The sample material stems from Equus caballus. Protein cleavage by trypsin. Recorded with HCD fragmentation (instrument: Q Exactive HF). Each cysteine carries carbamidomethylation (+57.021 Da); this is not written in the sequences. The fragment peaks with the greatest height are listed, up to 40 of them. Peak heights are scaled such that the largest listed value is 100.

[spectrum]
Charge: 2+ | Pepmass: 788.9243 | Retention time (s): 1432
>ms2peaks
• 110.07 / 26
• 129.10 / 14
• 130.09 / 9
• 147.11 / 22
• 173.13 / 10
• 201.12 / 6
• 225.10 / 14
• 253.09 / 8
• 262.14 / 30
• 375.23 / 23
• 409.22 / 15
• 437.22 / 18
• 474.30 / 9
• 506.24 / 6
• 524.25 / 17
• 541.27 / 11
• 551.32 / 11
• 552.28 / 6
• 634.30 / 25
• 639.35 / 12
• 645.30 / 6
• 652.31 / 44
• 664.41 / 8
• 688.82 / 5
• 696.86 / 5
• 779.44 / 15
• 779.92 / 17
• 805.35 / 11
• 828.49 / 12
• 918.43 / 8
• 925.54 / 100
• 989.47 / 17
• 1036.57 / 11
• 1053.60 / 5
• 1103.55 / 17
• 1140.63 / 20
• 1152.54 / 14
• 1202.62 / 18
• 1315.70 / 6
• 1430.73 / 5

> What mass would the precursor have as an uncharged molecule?
1575.834 Da; that is (m/z − 1.00728) times 2.

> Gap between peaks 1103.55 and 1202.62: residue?
The match is valine (V): gap 99.07, residue mass 99.07.

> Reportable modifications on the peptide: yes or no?
No, none to report.

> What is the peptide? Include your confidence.
ALDHSQPPSGLVIDK
Match confidence: 99%
Runners-up: none in contention

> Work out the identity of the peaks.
[(110.07, "H immonium"), (129.10, "y1-H2O"), (130.09, "y1-NH3"), (147.11, "y1"), (225.10, "int HS"), (253.09, "int DH"), (262.14, "y2"), (375.23, "y3"), (409.22, "a4"), (437.22, "b4"), (474.30, "y4"), (506.24, "b5-H2O"), (524.25, "b5"), (551.32, "int PPSGLV"), (552.28, "b11(2+)"), (634.30, "b6-H2O"), (639.35, "y12(2+)"), (652.31, "b6"), (696.86, "y13(2+)"), (779.92, "parent-H2O(2+)"), (828.49, "y8"), (925.54, "y9"), (1036.57, "y10-NH3"), (1053.60, "y10"), (1103.55, "b11"), (1140.63, "y11"), (1202.62, "b12"), (1315.70, "b13"), (1430.73, "b14")]

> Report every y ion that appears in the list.
y1, y2, y3, y4, y8, y9, y10, y11, y12 and y13.